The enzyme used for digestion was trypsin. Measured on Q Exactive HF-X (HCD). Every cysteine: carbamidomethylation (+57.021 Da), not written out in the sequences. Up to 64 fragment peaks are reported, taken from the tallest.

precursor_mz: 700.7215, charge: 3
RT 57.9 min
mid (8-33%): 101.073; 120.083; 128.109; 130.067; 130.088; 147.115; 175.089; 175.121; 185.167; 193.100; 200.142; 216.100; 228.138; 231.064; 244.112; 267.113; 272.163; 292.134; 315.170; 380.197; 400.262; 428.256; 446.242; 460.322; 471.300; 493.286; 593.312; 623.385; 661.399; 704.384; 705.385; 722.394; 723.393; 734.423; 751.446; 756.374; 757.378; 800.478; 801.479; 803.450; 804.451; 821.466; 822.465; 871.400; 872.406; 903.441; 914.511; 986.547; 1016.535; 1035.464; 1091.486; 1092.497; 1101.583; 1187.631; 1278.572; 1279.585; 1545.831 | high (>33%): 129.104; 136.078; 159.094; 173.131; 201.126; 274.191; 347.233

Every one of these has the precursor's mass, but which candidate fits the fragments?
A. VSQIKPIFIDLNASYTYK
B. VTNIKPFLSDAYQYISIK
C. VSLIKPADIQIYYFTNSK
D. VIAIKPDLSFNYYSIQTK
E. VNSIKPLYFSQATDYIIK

B, VTNIKPFLSDAYQYISIK. Matched b and y ion counts: 3 for A, 10 for B, 1 for C, 1 for D and 2 for E.

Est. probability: 0.90
Fragment ions: 101.073 [imm. Q]; 120.083 [imm. F]; 129.104 [y1-H2O]; 130.088 [y1-NH3]; 136.078 [imm. Y]; 147.115 [y1]; 173.131 [a2]; 201.126 [b2]; 315.170 [b3]; 347.233 [y3]; 400.262 [a4]; 428.256 [b4]; 460.322 [y4]; 623.385 [y5]; 734.423 [y6-NH3]; 751.446 [y6]; 800.478 [b7]; 914.511 [y7]